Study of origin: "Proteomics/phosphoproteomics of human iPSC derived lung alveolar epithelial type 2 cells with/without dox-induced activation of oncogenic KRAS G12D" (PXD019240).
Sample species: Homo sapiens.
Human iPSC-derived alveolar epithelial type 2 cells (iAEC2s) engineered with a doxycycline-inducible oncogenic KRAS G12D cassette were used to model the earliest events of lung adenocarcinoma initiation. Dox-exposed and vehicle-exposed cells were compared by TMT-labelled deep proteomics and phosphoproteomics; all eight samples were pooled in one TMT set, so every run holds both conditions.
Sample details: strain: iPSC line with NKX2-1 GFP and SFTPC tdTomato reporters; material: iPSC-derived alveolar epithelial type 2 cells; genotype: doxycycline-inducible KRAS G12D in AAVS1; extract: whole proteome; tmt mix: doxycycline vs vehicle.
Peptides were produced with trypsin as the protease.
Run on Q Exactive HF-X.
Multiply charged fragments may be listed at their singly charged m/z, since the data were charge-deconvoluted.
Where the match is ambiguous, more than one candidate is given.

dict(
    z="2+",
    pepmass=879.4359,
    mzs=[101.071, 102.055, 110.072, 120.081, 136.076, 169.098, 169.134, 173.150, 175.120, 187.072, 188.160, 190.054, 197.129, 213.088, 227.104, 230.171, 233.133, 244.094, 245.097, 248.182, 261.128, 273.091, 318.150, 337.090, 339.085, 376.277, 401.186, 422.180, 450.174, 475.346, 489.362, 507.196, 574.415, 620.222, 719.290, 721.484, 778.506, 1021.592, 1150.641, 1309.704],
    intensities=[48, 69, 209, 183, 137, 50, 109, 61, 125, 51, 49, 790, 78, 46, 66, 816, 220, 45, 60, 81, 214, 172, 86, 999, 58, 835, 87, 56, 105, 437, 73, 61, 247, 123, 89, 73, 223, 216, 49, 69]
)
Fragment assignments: 376.277 is y1+ +K(+229.16) | 475.346 is y2+ +V | 574.415 is y3+ +V | 721.484 is y4+ +F | 778.506 is y5+ +G | 1021.592 is y8+ +GGE | 1150.641 is y9+ +E | 190.054 is b1+ +(+42.01)-M(+15.99) | 337.090 is b2+ +M(+15.99) | 450.174 is b3+ +L | 507.196 is b4+ +G | 273.091 is b2-CH4SO+ | 422.180 is a3+ | 187.072 is int(EG) | 233.133 is int(M(+15.99)L-CO) | 244.094 is int(EGG) | 261.128 is int(M(+15.99)L) | 318.150 is int(M(+15.99)LG) | 102.055 is immonium E | 120.081 is immonium F | 230.171 is whole tag
Best hit: (+42.01)-M(+15.99)M(+15.99)LGTEGGEGFVVK(+229.16)
Estimated confidence: very high
Modifications: acetylation on the N-terminus, oxidation on M1, oxidation on M2 and a TMT 6/10/11-plex tag on K14; Molecular formula: C73[13C]4H125N16[15N]O25S2; Theoretical neutral mass: 1756.8578 Da; Bond coverage: 11 of 13; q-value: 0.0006